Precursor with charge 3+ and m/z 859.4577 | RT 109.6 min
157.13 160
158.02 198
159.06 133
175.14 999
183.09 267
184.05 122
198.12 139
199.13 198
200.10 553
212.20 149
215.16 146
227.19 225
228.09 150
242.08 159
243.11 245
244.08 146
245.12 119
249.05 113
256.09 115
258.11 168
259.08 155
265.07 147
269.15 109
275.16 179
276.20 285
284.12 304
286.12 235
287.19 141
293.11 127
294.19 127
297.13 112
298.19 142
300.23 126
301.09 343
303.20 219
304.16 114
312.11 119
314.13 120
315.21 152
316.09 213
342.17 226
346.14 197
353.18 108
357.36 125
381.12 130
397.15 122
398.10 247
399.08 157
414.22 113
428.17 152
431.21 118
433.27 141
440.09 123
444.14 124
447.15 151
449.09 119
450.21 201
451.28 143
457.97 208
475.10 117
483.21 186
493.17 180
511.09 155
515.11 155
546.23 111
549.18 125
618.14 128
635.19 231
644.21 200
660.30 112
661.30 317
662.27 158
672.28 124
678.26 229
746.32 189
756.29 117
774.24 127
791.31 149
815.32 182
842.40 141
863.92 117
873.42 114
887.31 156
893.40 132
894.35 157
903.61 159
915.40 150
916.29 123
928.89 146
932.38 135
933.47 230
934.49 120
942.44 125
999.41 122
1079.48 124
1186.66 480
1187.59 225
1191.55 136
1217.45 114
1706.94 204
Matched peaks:
- 157.13: y1-H2O
- 175.14: y1
- 200.10: b1
- 275.16: b4^2+
- 286.12: y2-NH3
- 303.20: y2
- 346.14: b2-NH3
- 433.27: y3-NH3
- 450.21: y3
- 549.18: b4
- 660.30: b5-H2O
- 661.30: b5-NH3
- 662.27: b5-NH3 13C
- 672.28: b17^3+ or y11^2+
- 678.26: b5
- 791.31: b6
- 893.40: y15^2+
- 894.35: b15^2+
- 903.61: y7
- 1186.66: y10
- 1187.59: y10 13C
Suggested sequence: [Carbamyl]-RYEGEIIQSDRPGENILLFKR
Probability correct: 90%
Alternative assignments: none
Mass error: +0.2 ppm; Explained intensity: 30%; Bond coverage: 10 of 20; Protein match: Lactaldehyde dehydrogenase (aldA, P25553); Taxon: Escherichia coli; Measured neutral mass: 2575.351 Da; Stretches of unproven order: Y2-G4, I7-R11, P12-E14

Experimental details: The origin of the sample is Escherichia coli. Conditions of this sample: material: cells. Proteins were digested with trypsin. The instrument was Orbitrap Fusion Lumos. Fragment masses are of low resolution, good to about 0.5 m/z.